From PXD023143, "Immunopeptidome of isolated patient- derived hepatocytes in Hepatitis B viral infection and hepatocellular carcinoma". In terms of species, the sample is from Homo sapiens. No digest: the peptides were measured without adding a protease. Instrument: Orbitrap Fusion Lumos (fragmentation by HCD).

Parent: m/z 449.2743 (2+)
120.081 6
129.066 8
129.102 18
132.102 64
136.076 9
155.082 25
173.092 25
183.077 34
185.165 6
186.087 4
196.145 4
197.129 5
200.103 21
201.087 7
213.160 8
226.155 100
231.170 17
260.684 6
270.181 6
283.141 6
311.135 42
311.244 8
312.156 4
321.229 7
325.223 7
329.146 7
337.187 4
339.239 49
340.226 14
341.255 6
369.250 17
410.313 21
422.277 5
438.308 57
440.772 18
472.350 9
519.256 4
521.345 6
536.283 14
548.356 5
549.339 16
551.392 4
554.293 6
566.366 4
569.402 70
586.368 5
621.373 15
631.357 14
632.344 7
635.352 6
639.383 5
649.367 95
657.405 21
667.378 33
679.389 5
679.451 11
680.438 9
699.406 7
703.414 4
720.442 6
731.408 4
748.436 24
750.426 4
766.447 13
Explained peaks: 132.102 -> y1 +L, 231.170 -> y2 +V, 472.350 -> y4 +KI, 569.402 -> y5 +P, 201.087 -> b2 +EA, 329.146 -> b3 +Q, 554.293 -> b5 +PK, 667.378 -> b6 +I, 766.447 -> b7 +V, 213.160 -> y2-H2O, 680.438 -> y6-NH3, 183.077 -> b2-H2O, 311.135 -> b3-H2O, 536.283 -> b5-H2O, 649.367 -> b6-H2O, 748.436 -> b7-H2O, 173.092 -> a2, 639.383 -> a6, 200.103 -> AQ internal, 226.155 -> PK internal, 339.239 -> PKI internal, 341.255 -> KIV internal, 438.308 -> PKIV internal
Shortlist:
  EAQPKIVL (0.99)
Modifications: none
Elemental formula: C41H72N10O12
Precursor mass error: +1.0 ppm
Order taken from the database: E1-A2